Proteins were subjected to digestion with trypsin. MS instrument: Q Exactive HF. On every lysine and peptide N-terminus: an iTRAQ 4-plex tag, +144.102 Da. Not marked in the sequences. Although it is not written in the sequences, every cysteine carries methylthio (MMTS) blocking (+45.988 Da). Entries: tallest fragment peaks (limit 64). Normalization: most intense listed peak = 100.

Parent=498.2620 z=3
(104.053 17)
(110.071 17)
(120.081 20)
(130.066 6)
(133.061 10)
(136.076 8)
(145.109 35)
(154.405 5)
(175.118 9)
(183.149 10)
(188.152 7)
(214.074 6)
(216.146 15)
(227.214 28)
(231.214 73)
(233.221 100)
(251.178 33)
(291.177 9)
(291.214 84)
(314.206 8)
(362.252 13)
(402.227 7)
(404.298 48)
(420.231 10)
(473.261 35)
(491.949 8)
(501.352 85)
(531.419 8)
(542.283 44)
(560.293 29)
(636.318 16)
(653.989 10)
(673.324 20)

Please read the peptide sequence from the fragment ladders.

Precursor (3+) at m/z 498.2620: neutral mass 1491.764 Da.

y ladder, starting at 19.018 for water plus a proton, read from the C-terminus:
y1 291.214: +272.196 = K(+144.10)
y2 404.298: +113.084 = L/I
y3 501.352: +97.054 = P
End of the y ladder to MH+: 991.42 = unidentified residues

b-ion series, N-terminus onward, starting at 1.007 (a proton):
b1 216.146: +215.139 = A with the terminal +144.10
b2 402.227: +186.081 = W
b3 473.261: +71.034 = A
b4 560.293: +87.032 = S

From b 560.293, y 501.352 and the neutral mass: 432.13 = unidentified residues

So far the sequence reads AWAS(432.13 Da)PLK, with masses in place of the unread parts. L stands for leucine or isoleucine, which have the same mass.

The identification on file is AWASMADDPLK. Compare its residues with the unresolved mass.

MADD accounts for the 432.13 gap (calc. 432.131).
Total: 1491.764 Da calculated, 1491.764 Da from the precursor.

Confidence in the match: 99%
Assignments: {"501.352": "y3", "291.214": "y1", "404.298": "y2", "542.283": "b4-18", "145.109": "tag ion", "473.261": "b3", "251.178": "y3^2+", "560.293": "b4", "673.324": "b5-18", "104.053": "imm. M", "216.146": "b1", "188.152": "a1", "402.227": "b2"}